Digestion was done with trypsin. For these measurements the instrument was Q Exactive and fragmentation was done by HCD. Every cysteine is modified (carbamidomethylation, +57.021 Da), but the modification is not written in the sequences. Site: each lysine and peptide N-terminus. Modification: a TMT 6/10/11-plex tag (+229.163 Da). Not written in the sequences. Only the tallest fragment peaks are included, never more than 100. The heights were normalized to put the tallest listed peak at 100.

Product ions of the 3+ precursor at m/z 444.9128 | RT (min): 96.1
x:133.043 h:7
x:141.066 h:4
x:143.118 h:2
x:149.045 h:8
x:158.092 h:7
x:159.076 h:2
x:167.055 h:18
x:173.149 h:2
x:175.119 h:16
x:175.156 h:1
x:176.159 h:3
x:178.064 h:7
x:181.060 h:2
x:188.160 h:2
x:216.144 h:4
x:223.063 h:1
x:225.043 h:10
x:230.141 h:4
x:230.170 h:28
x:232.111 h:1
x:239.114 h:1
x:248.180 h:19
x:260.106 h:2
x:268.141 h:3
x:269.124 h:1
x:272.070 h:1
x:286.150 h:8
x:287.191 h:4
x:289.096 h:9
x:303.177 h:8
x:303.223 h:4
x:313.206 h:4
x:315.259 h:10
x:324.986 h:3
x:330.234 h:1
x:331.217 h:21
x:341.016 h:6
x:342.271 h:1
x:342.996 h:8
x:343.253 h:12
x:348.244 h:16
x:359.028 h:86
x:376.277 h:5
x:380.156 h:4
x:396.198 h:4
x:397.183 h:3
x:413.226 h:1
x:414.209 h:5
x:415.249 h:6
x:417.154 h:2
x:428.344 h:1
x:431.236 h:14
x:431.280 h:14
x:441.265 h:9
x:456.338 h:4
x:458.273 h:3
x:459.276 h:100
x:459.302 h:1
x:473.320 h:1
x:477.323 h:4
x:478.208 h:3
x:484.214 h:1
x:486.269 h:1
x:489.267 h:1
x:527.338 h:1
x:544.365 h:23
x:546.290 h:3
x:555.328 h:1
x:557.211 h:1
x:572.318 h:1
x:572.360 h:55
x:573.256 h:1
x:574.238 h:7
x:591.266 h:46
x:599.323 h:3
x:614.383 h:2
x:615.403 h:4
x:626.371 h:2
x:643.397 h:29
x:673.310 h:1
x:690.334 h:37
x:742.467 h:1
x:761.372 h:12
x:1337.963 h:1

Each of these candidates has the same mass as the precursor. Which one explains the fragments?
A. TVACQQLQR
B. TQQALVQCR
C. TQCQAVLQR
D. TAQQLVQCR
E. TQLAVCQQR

(E)

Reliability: 99%
Matched peaks:
133.043,immonium C(cam)
158.092,y1-17
175.119,y1
230.170,cleaved tag
232.111,internal VC-28
260.106,internal VC
286.150,y2-17
289.096,internal CQ
303.177,y2
303.223,a1
331.217,b1
413.226,y3-18
414.209,y3-17
417.154,internal CQQ
431.236,y3
431.280,a2
441.265,b2-18
459.276,b2
544.365,a3
555.328,b3-17
572.360,b3
573.256,y4-18
574.238,y4-17
591.266,y4
615.403,a4
626.371,b4-17
643.397,b4
673.310,y5-17
690.334,y5
742.467,b5
761.372,y6